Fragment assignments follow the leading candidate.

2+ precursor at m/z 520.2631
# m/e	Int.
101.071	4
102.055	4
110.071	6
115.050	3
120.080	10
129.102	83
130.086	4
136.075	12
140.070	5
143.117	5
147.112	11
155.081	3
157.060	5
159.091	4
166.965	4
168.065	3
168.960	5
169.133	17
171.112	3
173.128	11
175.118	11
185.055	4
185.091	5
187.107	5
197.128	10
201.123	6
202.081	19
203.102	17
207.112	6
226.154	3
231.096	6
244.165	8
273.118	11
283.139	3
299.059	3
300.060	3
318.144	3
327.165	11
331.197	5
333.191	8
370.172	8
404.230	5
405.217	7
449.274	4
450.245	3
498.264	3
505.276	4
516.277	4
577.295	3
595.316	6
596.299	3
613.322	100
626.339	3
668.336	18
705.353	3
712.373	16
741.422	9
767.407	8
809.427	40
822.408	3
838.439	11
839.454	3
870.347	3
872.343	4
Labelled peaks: y1-H2O = 129.102, y1-NH3 = 130.086, imm. Y = 136.075, y1 = 147.112, imm. W = 159.091, b2-NH3 = 185.055, b2 = 202.081, b3 = 273.118, y2 = 333.191, y3 = 404.230, y4 = 505.276, y5 = 668.336, y6 = 767.407, y7 = 838.439
Peptide: SNAVYTAWK [0.99]
PTMs: none
Chemical formula: C48H70N12O14
Theoretical neutral mass: 1038.5134 Da
Explained intensity: 33%
Backbone bonds with an ion: 7 of 8
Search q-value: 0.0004
Precursor neutral mass: 1038.512 Da

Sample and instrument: organism=Vibrio cholerae O1 biovar El Tor str. N16961. The sample: material: cell lysate immunoprecipitate; genotype: wild type with SPA-tagged vcdP over-expression plasmid; treatment: anti-FLAG pull-down; medium: LB; time: mid-log phase. Proteins were subjected to digestion with trypsin. Acquisition details: instrument Q Exactive Plus, fragmentation HCD.